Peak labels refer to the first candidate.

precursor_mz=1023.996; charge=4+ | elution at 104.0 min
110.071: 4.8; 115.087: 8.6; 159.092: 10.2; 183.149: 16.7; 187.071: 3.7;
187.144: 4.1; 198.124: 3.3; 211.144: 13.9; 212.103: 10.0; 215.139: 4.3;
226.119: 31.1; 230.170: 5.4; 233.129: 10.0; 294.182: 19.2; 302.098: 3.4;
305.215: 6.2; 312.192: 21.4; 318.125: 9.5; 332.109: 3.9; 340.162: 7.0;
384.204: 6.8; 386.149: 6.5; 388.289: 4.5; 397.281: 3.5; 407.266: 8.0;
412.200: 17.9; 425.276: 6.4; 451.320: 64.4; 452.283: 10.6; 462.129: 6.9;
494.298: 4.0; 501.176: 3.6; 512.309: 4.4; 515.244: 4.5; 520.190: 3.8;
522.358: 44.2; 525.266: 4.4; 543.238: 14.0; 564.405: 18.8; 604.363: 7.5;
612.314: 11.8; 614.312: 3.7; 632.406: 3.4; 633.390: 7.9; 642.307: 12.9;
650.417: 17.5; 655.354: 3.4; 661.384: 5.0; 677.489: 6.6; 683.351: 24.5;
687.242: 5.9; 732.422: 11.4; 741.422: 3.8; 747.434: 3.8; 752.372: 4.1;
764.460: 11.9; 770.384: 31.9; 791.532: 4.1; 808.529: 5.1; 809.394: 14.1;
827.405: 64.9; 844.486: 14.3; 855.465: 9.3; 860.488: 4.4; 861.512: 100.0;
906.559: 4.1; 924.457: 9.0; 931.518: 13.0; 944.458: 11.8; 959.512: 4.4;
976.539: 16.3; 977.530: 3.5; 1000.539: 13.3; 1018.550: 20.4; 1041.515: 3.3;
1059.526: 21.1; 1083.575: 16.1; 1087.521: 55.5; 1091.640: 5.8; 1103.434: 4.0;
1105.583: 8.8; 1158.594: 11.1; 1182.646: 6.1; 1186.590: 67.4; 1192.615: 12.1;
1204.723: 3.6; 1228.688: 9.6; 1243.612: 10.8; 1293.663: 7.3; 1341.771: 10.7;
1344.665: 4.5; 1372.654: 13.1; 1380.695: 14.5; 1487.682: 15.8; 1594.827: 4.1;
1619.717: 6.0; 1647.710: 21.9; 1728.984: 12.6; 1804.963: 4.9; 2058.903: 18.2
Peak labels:
y1	451.32
y2	522.36
y3	650.42
y4	764.46
y5	861.51
y6	976.54
y7	1105.58
y8	1192.62
y9	1293.66
y10	1380.70
y12	1594.83
y14	1804.96
b1	452.28
b2	612.31
b3	683.35
b4	770.38
b5	827.41
b6	924.46
b7	1087.52
b8	1186.59
b9	1243.61
b10	1372.65
b11	1487.68
b12	1647.71
b15	2058.90
y3-H2O	632.41
y3-NH3	633.39
y4-NH3	747.43
y5-NH3	844.49
y6-NH3	959.51
b4-H2O	752.37
b5-H2O	809.39
a3	655.35
a7	1059.53
a8	1158.59
a10	1344.67
a12	1619.72
int PI-CO	183.15
int GE	187.07
int IT-CO	187.14
int PQ-CO	198.12
int PI	211.14
int PN	212.10
int IT	215.14
int PQ	226.12
int PIT-H2O	294.18
int GED	302.10
int PIT	312.19
int WM	318.13
int SED	332.11
int PNQ	340.16
int C(+57.02)PQ	386.15
int PQW	412.20
int PITI	425.28
int GEDC(+57.02)	462.13
int DC(+57.02)PQ	501.18
int PITIS	512.31
int PQWM	543.24
int PQWMV	642.31
immonium W	159.09
intact tag	305.22
Peptide matches:
  (+304.21)-FC(+57.02)ASGPYVGEDC(+57.02)PQWMVPITISTSEDPNQAK(+304.21)	high
Theoretical neutral mass: 4091.9564 Da
Share of listed intensity explained: 77%
Bonds covered: 25 of 30
Organism: Rattus norvegicus
Neutral mass: 4091.955 Da
Order taken from the database: P13-W15, M16-V17, P18-I19, T20-I21

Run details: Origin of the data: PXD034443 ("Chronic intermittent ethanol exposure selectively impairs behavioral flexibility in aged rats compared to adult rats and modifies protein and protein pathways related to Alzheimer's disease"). The sample was obtained from Rattus norvegicus. The sample: material: hippocampus; time: young adult (8 weeks old at start); tmt mix: ethanol gavage and water gavage rats; fraction: 3. Digestion was done with trypsin. Acquisition instrument: Q Exactive HF.